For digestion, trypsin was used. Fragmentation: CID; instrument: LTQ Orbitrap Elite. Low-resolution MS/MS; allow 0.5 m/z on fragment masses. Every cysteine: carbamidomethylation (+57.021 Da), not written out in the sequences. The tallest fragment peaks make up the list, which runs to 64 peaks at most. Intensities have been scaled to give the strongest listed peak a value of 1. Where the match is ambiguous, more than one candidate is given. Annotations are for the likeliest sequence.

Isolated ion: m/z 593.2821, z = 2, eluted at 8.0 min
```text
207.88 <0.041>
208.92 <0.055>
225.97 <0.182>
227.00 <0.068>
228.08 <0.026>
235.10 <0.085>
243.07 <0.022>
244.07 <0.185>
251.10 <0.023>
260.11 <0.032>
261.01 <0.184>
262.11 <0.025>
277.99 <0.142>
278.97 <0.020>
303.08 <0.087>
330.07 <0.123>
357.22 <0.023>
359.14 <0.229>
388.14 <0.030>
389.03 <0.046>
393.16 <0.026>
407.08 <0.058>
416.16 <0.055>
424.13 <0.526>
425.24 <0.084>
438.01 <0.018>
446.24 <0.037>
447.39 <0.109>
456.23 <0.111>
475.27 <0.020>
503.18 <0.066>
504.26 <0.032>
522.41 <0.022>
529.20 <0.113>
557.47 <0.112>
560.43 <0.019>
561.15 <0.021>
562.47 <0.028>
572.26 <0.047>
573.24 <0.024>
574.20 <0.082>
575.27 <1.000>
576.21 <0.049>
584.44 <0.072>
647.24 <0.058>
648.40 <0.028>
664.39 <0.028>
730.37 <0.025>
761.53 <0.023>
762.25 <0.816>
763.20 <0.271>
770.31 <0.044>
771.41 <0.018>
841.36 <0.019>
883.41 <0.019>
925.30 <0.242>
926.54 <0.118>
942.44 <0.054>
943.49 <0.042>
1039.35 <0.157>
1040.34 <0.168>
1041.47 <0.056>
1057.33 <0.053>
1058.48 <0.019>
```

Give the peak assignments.
762.25  b8
424.13  y3
763.20  b8 M+1
925.30  b9
244.07  b2
261.01  y2
225.97  b2-18
1039.35  b10
425.24  y3 M+1
503.18  b5
647.24  b7
407.08  y3-17
416.16  b4
942.44  y9
572.26  b6-18
770.31  y7
388.14  a4
648.40  b7 M+1
243.07  y2-18
771.41  y7 M+1

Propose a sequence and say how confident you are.
SRTASSGDYNK
Reliability: 99%

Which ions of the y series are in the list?
y2, y3, y7 and y9.

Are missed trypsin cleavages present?
1 found, after R2.

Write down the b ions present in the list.
b2, b4, b5, b7, b8, b9 and b10.